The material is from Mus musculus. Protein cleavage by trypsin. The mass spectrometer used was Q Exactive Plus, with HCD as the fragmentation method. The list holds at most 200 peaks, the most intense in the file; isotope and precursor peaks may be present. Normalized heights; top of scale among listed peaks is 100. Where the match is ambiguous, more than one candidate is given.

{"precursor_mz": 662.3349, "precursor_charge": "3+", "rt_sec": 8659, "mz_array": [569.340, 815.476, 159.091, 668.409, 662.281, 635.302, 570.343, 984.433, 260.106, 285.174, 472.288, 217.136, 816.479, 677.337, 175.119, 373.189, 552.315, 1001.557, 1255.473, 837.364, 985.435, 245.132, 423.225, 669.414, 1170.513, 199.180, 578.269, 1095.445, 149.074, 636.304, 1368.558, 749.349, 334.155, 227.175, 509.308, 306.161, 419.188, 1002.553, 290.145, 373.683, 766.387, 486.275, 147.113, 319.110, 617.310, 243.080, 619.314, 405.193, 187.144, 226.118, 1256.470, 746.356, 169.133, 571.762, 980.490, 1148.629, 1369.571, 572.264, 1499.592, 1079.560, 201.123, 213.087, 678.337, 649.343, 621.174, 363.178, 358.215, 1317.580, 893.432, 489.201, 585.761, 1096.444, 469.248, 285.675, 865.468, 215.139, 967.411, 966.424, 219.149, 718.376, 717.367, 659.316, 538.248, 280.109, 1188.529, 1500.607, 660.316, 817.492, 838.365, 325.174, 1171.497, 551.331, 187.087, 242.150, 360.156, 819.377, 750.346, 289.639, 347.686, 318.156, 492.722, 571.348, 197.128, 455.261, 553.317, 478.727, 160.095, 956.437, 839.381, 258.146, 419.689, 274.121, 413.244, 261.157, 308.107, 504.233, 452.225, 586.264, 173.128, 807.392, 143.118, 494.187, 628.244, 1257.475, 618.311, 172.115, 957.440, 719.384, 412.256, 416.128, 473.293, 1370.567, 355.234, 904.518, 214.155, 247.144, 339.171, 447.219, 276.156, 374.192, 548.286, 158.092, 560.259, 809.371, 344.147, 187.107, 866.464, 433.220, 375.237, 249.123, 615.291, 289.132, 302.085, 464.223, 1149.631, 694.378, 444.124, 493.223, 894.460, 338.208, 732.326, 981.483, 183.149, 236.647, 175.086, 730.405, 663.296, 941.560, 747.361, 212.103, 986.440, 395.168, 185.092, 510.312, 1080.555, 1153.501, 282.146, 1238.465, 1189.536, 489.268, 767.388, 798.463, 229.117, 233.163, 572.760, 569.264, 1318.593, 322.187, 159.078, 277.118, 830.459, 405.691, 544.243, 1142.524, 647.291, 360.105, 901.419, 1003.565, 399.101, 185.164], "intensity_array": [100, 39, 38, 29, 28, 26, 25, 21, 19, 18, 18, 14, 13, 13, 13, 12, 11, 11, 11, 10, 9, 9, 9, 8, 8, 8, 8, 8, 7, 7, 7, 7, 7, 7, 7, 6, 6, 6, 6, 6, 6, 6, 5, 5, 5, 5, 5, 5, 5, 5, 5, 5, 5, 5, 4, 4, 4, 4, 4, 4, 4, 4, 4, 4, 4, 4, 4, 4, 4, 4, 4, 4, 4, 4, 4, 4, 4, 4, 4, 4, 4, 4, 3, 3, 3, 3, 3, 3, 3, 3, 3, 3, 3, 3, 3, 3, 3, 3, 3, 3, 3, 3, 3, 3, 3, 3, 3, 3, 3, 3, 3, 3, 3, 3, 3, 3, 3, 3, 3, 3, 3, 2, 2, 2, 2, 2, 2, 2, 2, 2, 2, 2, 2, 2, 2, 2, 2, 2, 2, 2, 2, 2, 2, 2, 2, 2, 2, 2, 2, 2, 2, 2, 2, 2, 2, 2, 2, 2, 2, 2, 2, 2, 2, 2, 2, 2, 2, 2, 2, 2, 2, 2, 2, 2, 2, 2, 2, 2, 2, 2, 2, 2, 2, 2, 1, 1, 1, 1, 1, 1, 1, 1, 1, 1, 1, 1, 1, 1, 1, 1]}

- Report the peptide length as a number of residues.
  Number of residues: 16.

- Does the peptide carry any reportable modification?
  Yes, the peptide has carbamidomethylation on C7.

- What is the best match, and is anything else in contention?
  PQHTNVC(cam)FWFVPPSLR
Confidence in the match: 99%

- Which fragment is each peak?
  y1 +R: 175.119
y3 +SL: 375.237
y4 +P: 472.288
y4²⁺: 236.647
y5 +P: 569.340
y5²⁺: 285.174
y6 +V: 668.409
y7 +F: 815.476
y8 +W: 1001.557
y9 +F: 1148.629
b2 +PQ: 226.118
b3 +H: 363.178
b4 +T: 464.223
b5 +N: 578.269
b5²⁺: 289.639
b6 +V: 677.337
b6²⁺: 339.171
b7 +C(cam): 837.364
b7²⁺: 419.188
b8 +F: 984.433
b8²⁺: 492.722
b9 +W: 1170.513
b9²⁺: 585.761
b10 +F: 1317.580
y1-NH3: 158.092
y4-NH3: 455.261
y5-H2O: 551.331
y5-NH3: 552.315
b5-H2O: 560.259
b8-H2O: 966.424
b8-NH3: 967.411
a6: 649.343
a7: 809.371
a8: 956.437
a9: 1142.524
int(VP-CO): 169.133
int(SL-CO): 173.128
int(PS): 185.092
int(VP): 197.128
int(SL): 201.123
int(FV-CO): 219.149
int(FV): 247.144
int(VC(cam)): 260.106
int(C(cam)F-CO): 280.109
int(PPS): 282.146
int(FW-CO): 306.161
int(C(cam)F): 308.107
int(FW): 334.155
int(WFV): 433.220
int(HTNV): 452.225
int(C(cam)FW): 494.187
immonium W: 159.091
immonium W isotope: 160.095
y5²⁺ isotope: 285.675
b7²⁺ isotope: 419.689
y4 isotope: 473.293
b8²⁺ isotope: 493.223
y5-NH3 isotope: 553.317
y5 isotope: 570.343
y5 2nd isotope: 571.348
b9²⁺ isotope: 586.264
y6 isotope: 669.414
b6 isotope: 678.337
y7 isotope: 816.479
b7 isotope: 838.365
a8 isotope: 957.440
b8 isotope: 985.435
b8 2nd isotope: 986.440
y8 isotope: 1002.553
y8 2nd isotope: 1003.565
y9 isotope: 1149.631
b10 isotope: 1318.593

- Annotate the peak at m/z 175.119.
  For m/z 175.119, the assignment is y1: the last residue (R), charge 1+.

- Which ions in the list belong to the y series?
  y1, y3, y4, y5, y6, y7, y8 and y9.